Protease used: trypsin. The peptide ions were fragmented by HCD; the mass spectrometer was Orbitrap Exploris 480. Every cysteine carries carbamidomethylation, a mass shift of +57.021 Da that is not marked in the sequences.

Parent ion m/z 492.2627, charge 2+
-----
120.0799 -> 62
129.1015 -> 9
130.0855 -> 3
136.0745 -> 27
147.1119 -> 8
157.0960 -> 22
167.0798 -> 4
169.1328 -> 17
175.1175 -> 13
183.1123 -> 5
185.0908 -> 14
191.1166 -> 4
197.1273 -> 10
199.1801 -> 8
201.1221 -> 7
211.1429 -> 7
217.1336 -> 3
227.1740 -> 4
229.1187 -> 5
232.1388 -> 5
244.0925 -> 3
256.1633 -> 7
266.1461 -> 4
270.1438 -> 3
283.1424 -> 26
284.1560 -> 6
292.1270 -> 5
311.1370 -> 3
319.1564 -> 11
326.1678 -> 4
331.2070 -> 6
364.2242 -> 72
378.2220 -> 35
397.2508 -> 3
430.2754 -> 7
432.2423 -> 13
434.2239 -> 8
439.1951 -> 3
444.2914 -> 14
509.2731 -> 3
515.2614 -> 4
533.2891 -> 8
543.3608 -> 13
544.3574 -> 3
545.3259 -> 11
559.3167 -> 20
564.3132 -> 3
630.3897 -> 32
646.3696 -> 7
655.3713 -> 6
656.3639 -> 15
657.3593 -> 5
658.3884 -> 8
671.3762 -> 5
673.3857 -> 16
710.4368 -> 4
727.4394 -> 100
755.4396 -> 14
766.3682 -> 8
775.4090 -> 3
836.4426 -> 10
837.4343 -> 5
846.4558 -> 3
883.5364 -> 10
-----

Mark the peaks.
147.1119 is y1 +K | 319.1564 is y3 +GD | 432.2423 is y4 +L | 545.3259 is y5 +L | 673.3857 is y6 +Q | 836.4426 is y7 +Y | 311.1370 is b2 +FY | 439.1951 is b3 +Q | 129.1015 is y1-H2O | 130.0855 is y1-NH3 | 655.3713 is y6-H2O | 656.3639 is y6-NH3 | 283.1424 is a2 | 120.0799 is F immonium | 136.0745 is Y immonium

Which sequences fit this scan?
FYQLLGDK
Confidence in the match: near certain, 99%

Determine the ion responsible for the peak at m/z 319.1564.
What appears at m/z 319.1564 is y3, namely the last 3 residues (GDK), charge 1+.